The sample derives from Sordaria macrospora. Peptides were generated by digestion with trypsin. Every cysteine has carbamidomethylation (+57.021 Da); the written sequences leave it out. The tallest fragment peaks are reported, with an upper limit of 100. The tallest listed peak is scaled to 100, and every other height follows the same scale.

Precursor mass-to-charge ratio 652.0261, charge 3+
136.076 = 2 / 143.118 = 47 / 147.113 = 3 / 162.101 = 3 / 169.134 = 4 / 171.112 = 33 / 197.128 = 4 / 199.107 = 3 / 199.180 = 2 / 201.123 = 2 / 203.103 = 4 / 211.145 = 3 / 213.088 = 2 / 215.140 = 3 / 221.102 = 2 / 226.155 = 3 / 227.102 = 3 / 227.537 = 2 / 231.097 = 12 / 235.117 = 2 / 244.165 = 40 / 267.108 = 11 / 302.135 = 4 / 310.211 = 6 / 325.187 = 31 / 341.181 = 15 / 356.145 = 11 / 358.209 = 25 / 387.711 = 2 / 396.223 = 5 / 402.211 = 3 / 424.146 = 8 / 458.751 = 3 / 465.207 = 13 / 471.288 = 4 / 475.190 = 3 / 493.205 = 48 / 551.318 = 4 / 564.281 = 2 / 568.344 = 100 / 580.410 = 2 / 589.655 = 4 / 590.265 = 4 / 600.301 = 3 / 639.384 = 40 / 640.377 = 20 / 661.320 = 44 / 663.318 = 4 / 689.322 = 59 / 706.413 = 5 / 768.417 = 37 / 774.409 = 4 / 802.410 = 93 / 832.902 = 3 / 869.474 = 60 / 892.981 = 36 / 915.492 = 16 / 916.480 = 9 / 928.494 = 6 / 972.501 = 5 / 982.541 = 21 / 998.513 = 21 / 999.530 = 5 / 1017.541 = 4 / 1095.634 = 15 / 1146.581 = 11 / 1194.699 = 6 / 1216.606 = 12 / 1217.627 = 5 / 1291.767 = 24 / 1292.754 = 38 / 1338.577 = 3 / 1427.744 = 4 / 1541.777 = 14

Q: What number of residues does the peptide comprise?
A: Length: 18 residues.

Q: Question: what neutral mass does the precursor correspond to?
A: Computed: 1953.056 Da. Method: (m/z − 1.00728) × 3.

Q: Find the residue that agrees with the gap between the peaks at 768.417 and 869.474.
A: The separation is 101.057, consistent with threonine (T) at residue mass 101.048.

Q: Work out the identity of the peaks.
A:
147.113 y1 +K
244.165 y2 +P
358.209 y3 +N
471.288 y4 +I
568.344 y5 +P
639.384 y6 +A
768.417 y7 +E
869.474 y8 +T
982.541 y9 +L
1095.634 y10 +L
1194.699 y11 +V
1291.767 y12 +P
171.112 b2 +VA
663.318 b6
972.501 b9 +PVL
226.155 y2-H2O
341.181 y3-NH3
551.318 y5-NH3
706.413 y13-NH3^2
143.118 a2
169.134 int(PV-CO)
197.128 int(PV)
199.107 int(PE-CO)
203.103 int(TE-CO)
211.145 int(PI)
213.088 int(TE-H2O)
215.140 int(LT)
227.102 int(PE)
231.097 int(TE)
235.117 int(HP)
267.108 int(EH)
302.135 int(TEA)
310.211 int(PVL)
325.187 int(PIN)
356.145 int(PEE)
396.223 int(APIN)
493.205 int(PEEH)
689.322 int(PEEHPV)

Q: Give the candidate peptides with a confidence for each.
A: VAPEEHPVLLTEAPINPK
Est. probability: 0.99

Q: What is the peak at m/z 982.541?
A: The peak at m/z 982.541 comes from y9, that is, the last 9 residues (LTEAPINPK), charge 1+.